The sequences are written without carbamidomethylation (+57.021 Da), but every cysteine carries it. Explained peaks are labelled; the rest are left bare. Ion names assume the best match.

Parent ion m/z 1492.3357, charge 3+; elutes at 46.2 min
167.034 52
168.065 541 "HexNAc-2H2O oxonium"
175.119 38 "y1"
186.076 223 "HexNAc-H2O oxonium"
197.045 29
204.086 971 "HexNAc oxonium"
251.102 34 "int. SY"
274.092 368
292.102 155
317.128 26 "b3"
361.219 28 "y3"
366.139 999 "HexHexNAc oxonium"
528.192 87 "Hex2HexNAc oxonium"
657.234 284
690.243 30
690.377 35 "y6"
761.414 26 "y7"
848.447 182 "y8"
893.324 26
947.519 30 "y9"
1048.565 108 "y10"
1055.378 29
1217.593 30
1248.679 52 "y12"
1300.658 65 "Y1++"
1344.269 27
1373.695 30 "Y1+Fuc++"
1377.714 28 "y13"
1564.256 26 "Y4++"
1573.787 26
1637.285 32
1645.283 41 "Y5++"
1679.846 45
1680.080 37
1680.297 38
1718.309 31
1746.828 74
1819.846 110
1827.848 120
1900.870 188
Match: GCVLLSYLNETVTVSASLESVR carrying about 2077 Da of N-glycan of unsettled composition, taking the precursor as the M+1 isotope peak
ID confidence: 90%
Observed mass: 4473.985 Da

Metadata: Sample details: material: plasma. Peptides were generated by digestion with trypsin. The spectra were recorded with HCD fragmentation.